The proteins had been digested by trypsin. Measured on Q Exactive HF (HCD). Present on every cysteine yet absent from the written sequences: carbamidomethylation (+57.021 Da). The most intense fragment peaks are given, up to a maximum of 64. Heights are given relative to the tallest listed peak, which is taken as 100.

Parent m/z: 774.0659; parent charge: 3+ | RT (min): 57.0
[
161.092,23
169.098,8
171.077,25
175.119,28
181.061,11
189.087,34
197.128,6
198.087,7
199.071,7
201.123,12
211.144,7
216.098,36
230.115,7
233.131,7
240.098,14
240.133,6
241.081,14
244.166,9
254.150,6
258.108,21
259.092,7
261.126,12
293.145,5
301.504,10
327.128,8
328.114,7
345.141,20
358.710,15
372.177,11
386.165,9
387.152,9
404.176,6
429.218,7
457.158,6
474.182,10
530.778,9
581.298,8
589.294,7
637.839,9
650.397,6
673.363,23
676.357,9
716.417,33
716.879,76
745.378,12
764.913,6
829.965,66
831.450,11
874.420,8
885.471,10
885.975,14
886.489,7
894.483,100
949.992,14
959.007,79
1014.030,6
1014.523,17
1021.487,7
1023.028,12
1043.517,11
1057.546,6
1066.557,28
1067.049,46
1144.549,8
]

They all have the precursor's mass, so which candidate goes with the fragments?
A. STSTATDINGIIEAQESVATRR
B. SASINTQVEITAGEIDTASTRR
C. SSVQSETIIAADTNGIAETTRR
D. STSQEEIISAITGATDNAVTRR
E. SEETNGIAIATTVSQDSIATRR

D, which is STSQEEIISAITGATDNAVTRR.

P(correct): 0.99
Annotation:
161.092 a2+
171.077 b2-H2O+
175.119 y1+
189.087 b2+
198.087 internal-SQ-H2O
201.123 internal-IS
216.098 internal-SQ
230.115 internal-TGA
241.081 internal-EE-H2O
258.108 b3-H2O+
259.092 internal-EE
327.128 internal-SQE-H2O
345.141 internal-SQE
358.710 y6++
372.177 internal-EEI
386.165 b4-H2O+
387.152 b4-NH3+
404.176 b4+
474.182 internal-SQEE
530.778 y10++
581.298 y11++
637.839 y12++
673.363 y13++
716.417 y6+
716.879 y14++
764.913 y15-NH3++
829.965 y16++
831.450 y7+
885.471 y17-H2O++
885.975 y17-NH3++
894.483 y17++
949.992 y18-H2O++
959.007 y18++
1014.030 y19-H2O++
1014.523 y19-NH3++
1023.028 y19++
1043.517 y10-NH3+
1057.546 y20-H2O++
1066.557 y20++